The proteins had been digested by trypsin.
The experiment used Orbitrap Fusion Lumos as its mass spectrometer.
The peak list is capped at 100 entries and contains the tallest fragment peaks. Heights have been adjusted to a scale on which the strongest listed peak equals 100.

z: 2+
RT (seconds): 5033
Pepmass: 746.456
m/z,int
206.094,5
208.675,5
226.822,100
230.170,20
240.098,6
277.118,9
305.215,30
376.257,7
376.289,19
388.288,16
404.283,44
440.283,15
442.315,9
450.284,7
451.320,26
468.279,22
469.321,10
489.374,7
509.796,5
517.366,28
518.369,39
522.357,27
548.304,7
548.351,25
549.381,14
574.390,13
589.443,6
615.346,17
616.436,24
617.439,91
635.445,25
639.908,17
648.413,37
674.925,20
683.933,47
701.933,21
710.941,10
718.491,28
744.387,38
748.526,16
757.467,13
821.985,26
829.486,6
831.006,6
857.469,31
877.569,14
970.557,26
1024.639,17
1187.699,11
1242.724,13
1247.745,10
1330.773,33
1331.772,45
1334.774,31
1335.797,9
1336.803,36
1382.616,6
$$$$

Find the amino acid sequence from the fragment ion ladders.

Precursor at m/z 746.456 and 2+, hence neutral mass 1490.897 Da.

y series, C-terminal end first, starting from the mass of water plus a proton (19.018):
y2 522.357: +503.339 = possibly A + K(+304.21) (order not shown)
y3 635.445: +113.088 = L/I
y4 748.526: +113.081 = L/I
y5 877.569: +129.043 = E
y6 1024.639: +147.070 = F
From the last y ion to the whole peptide (MH+): 467.27 = Y with the terminal +304.21

b series, reading in from the N-terminus, initial value a proton (1.007):
b1 468.279: +467.272 = Y with the terminal +304.21
b2 615.346: +147.067 = F
b3 744.387: +129.041 = E
b4 857.469: +113.082 = L/I
b5 970.557: +113.088 = L/I
From the last b ion up to MH+ less water: 503.34 = possibly A + K(+304.21) (order not shown)

Result: (tmtpro)-YFELL[503.339], incomplete where a mass is shown. Any L could be I.

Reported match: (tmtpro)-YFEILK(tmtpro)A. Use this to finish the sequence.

K(tmtpro)A accounts for the 503.339 gap (calc. 503.339).
Its calculated mass is 1490.899 Da, and the precursor gives 1490.897.

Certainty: 99%
What each peak is: y2 at 522.357, y3 at 635.445, y4 at 748.526, y5 at 877.569, y6 at 1024.639, b1 at 468.279, b2 at 615.346, b3 at 744.387, b4 at 857.469, b5 at 970.557, b6(2+) at 701.933, a1 at 440.283, tag ion at 305.215